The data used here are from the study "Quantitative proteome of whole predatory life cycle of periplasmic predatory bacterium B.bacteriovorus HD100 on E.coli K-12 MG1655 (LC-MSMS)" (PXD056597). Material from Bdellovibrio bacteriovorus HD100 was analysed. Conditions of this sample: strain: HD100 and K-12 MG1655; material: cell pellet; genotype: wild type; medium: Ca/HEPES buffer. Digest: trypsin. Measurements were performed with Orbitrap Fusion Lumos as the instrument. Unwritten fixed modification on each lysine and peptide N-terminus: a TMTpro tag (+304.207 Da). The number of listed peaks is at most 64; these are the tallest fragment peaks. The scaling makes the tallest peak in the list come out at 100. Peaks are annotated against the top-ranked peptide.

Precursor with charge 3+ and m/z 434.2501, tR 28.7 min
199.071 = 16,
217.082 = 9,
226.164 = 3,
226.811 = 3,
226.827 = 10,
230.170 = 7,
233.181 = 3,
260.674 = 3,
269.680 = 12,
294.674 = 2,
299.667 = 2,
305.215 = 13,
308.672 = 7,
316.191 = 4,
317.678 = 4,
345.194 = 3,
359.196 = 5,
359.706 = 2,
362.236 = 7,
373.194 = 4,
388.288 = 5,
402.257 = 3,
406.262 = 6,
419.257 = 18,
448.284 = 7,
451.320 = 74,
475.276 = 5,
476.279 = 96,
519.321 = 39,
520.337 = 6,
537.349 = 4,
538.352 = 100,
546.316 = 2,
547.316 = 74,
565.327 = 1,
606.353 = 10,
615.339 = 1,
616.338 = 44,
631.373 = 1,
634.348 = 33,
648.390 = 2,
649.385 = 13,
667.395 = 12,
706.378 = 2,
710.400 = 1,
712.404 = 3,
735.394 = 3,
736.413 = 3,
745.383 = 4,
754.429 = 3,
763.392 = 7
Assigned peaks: 199.071 [int. SE-H2O] | 217.082 [int. SE] | 226.164 [y1 2+] | 260.674 [y2-H2O 2+] | 269.680 [y2 2+] | 305.215 [intact tag] | 362.236 [b1] | 419.257 [b2] | 448.284 [a3] | 451.320 [y1] | 476.279 [b3] | 519.321 [a4] | 520.337 [y2-H2O] | 538.352 [y2] | 547.316 [b4] | 606.353 [a5] | 616.338 [b5-H2O] | 634.348 [b5] | 649.385 [y3-H2O] | 667.395 [y3] | 735.394 [a6] | 736.413 [y4-H2O] | 745.383 [b6-H2O] | 754.429 [y4] | 763.392 [b6]
Best hit: GGGASESK
Reliability: firm
Precursor error: +0.4 ppm; Neutral mass: 1299.728 Da